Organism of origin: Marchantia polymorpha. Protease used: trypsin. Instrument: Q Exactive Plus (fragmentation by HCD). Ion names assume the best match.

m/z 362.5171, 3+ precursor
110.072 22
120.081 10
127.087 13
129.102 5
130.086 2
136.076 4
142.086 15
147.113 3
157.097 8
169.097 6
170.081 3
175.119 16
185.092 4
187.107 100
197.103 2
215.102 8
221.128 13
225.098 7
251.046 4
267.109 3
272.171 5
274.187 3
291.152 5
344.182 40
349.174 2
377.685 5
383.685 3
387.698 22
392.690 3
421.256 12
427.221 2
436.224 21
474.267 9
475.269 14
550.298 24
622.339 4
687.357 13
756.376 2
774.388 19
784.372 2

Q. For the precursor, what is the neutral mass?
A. Evaluating 3 × (m/z − 1.00728) gives 1084.529 Da.

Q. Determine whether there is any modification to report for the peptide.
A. No, none to report.

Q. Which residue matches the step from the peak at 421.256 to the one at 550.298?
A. The spacing of 129.042 matches glutamate (E), whose residue mass is 129.043.

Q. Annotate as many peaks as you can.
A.
y1: 175.12
y2: 274.19
y3: 421.26
y4: 550.30
y5: 687.36
y5²⁺: 344.18
y6: 774.39
y6²⁺: 387.70
y7²⁺: 436.22
y7³⁺: 291.15
b2: 215.10
y6-H2O: 756.38
y7-H2O²⁺: 427.22
a2: 187.11
int PS-CO: 157.10
int PS: 185.09
int SH-CO: 197.10
int SH: 225.10
int HE: 267.11
imm H: 110.07
imm F: 120.08

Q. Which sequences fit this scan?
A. DVPSHEFVR (confidence 99%)